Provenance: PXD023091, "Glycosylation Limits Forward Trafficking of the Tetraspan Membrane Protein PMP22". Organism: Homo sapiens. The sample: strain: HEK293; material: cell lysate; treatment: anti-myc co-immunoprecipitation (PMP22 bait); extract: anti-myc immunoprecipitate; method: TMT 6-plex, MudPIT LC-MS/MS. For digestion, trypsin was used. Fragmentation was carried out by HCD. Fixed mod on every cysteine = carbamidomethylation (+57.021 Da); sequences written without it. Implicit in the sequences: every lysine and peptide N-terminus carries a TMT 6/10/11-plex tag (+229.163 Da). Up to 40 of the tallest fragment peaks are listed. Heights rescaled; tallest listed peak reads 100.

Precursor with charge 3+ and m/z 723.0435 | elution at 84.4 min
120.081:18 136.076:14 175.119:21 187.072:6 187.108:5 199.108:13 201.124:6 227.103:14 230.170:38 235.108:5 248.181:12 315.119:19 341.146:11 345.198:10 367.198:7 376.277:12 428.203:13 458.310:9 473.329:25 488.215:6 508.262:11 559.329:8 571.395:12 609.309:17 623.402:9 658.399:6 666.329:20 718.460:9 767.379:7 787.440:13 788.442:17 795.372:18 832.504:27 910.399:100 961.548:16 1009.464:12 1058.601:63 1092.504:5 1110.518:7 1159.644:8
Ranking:
#1 DYTGEDVTPQNFLAVLR (high)
Formula: C94[13C]4H152N23[15N]O31; Calculated mass: 2166.1160 Da; Precursor mass error: -3.4 ppm; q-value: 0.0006; Protein match: Legumain (LGMN, Q99538); Location: 102-118; Precursor neutral mass: 2166.109 Da; Order not shown by the fragments: P9-Q10, A14-L16
Identified fragments:
175.119 y1+
458.310 y4+
571.395 y5+
718.460 y6+
832.504 y7+
345.198 b1+
508.262 b2+
609.309 b3+
666.329 b4+
795.372 b5+
910.399 b6+
1009.464 b7+
1110.518 b8+
1092.504 b8-H2O+
767.379 a5+
187.072 internal GE
199.108 internal TP
201.124 internal VT
120.081 immonium F
136.076 immonium Y
230.170 cleaved tag